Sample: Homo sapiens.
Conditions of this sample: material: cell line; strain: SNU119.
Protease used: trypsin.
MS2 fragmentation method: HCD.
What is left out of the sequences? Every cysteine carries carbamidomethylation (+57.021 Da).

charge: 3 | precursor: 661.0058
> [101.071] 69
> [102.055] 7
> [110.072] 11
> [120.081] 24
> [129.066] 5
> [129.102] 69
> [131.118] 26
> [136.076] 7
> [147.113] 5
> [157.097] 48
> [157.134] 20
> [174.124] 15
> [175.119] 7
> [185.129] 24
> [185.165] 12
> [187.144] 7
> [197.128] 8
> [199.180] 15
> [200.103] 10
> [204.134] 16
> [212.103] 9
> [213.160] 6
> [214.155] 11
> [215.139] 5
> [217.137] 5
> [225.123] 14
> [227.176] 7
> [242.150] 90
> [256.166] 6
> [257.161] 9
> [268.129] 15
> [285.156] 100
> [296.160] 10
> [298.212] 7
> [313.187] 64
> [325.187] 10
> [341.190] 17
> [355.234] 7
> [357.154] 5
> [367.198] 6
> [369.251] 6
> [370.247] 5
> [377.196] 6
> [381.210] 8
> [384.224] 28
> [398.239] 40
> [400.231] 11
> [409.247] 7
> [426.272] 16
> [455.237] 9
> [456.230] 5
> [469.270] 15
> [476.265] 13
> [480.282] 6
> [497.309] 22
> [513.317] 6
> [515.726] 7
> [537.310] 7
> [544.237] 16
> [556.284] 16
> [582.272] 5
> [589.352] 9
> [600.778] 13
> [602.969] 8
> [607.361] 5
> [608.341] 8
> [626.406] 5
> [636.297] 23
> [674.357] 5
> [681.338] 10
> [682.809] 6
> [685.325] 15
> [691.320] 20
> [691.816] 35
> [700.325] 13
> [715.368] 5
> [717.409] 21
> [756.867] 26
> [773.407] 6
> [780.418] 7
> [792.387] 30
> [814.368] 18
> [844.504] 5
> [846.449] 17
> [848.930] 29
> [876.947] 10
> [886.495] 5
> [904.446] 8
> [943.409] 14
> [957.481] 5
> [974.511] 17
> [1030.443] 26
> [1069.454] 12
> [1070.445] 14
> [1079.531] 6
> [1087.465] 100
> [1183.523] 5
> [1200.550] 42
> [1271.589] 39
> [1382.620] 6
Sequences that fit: {"[+43.0058]-LQLALQALGSEEETNHGK": "99%"}
Monoisotopic mass: 1979.9912 Da
Bond coverage: 17 of 17
Order not shown by the fragments: none
Annotation: 101.071 immonium Q, 102.055 immonium E, 110.072 immonium H, 129.102 a1, 147.113 y1, 157.097 b1, 157.134 LA-28 internal, 185.129 LA internal, 200.103 QA internal, 204.134 y2, 214.155 QL-28 internal, 242.150 QL internal, 257.161 a2, 268.129 b2-17, 285.156 b2, 298.212 LAL internal, 313.187 QLA internal, 341.190 y3, 370.247 a3, 381.210 b3-17, 384.224 ALQA internal, 398.239 b3, 426.272 QLAL internal, 455.237 y4, 515.726 y9^2, 544.237 y10^2, 556.284 y5, 600.778 y11^2, 636.297 y12^2, 685.325 y6, 691.320 y13-18^2, 691.816 y13-17^2, 700.325 y13^2, 756.867 y14^2, 792.387 y15^2, 814.368 y7, 848.930 y16^2, 904.446 y17-17^2, 943.409 y8, 1030.443 y9, 1069.454 y10-18, 1070.445 y10-17, 1087.465 y10, 1183.523 y11-17, 1200.550 y11, 1271.589 y12, 1382.620 y13-17